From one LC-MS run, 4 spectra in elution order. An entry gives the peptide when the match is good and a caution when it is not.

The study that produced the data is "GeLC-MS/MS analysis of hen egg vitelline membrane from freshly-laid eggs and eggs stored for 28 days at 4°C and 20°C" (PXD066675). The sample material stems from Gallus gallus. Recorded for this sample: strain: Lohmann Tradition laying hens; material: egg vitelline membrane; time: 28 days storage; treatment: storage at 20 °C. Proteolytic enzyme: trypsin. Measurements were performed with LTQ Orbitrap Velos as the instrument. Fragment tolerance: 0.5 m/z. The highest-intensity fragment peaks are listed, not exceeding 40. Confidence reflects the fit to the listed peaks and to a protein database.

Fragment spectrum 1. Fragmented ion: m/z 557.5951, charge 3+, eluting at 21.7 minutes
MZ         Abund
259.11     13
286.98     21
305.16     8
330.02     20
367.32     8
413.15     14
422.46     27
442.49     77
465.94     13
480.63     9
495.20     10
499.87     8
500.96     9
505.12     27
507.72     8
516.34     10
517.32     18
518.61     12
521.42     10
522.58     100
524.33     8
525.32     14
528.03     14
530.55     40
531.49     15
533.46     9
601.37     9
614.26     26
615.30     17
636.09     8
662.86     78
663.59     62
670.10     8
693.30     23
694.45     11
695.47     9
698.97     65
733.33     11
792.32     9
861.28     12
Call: QM[Oxidation]APPGLVQSSC[Carbamidomethyl]HSR (prob. 0.90)
PTMs: oxidation on M2 and carbamidomethylation on C12 | Protein's organism: Gallus gallus | Order not fixed by the main ion series: Q1-A3, P5-L7, S10-R15
Interpreted peaks: {"662.86": "y_12(2+)", "442.49": "y_12(3+)", "614.26": "y_11(2+)", "693.30": "b_7-18", "330.02": "b_3-17", "259.11": "b_2-17", "861.28": "y_7", "733.33": "y_6", "694.45": "b_7-18 M+1", "480.63": "y_8(2+)", "367.32": "y_6(2+)", "524.33": "b_5-17"}

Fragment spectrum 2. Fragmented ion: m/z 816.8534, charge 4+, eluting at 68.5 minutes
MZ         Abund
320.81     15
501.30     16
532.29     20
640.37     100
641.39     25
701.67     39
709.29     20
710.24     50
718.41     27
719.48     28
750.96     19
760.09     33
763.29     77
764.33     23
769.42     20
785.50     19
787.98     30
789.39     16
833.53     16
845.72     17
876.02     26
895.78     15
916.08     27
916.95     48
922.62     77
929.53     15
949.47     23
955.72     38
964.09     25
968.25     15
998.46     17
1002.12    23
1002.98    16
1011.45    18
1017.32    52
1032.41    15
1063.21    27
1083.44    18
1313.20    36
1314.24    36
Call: NTWVPVEGSRDVC[Carbamidomethyl]NC[Carbamidomethyl]C[Carbamidomethyl]ETGNC[Carbamidomethyl]EPPALSR (prob. 0.90)
PTMs: carbamidomethylation on C13, carbamidomethylation on C15, carbamidomethylation on C16 and carbamidomethylation on C21 | Protein's organism: Gallus gallus | Order not fixed by the main ion series: N1-T2, W3-V4, P5-C13, N14-C16, T18-N20, P23-R28
Interpreted peaks: {"640.37": "y_6", "1017.32": "y_26(3+)", "1313.20": "b_22(2+)", "641.39": "y_6 M+1", "769.42": "y_7", "750.96": "b_13(2+)", "1083.44": "y_10-17 or b_18(2+)", "501.30": "b_4", "320.81": "y_6(2+)", "1032.41": "b_17(2+)", "929.53": "y_8", "968.25": "b_16(2+)"}

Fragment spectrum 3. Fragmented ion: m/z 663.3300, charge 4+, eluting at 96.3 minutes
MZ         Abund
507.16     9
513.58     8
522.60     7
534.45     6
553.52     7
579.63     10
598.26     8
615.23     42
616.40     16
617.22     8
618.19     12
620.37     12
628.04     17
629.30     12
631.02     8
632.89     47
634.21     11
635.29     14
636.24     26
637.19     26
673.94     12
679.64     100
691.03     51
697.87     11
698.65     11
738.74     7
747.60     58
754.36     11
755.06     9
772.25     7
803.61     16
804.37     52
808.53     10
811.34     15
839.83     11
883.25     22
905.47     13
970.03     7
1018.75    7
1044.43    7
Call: none found

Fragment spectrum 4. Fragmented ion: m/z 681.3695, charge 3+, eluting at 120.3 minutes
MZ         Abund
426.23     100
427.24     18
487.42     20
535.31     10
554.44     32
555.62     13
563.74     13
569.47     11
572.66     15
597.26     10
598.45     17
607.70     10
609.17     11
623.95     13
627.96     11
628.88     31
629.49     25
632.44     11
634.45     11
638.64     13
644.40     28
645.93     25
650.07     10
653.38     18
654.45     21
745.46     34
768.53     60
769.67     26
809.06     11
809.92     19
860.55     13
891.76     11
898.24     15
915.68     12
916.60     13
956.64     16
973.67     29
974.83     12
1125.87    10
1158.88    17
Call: LVYENQLISTIDVQPGPR (prob. 0.90)
PTMs: none | Protein's organism: Gallus gallus | Order not fixed by the main ion series: L1-V2, Y3-L7, S9-I11, P15-R18
Interpreted peaks: {"426.23": "y_4", "768.53": "y_7", "554.44": "y_5", "628.88": "b_11-18(2+)", "973.67": "b_8", "487.42": "b_4-18 or b_8(2+)", "427.24": "y_4 M+1", "653.38": "y_6", "555.62": "y_5 M+1", "860.55": "b_7", "974.83": "b_8 M+1", "915.68": "y_16(2+)", "809.06": "b_14(2+)", "535.31": "y_10(2+)"}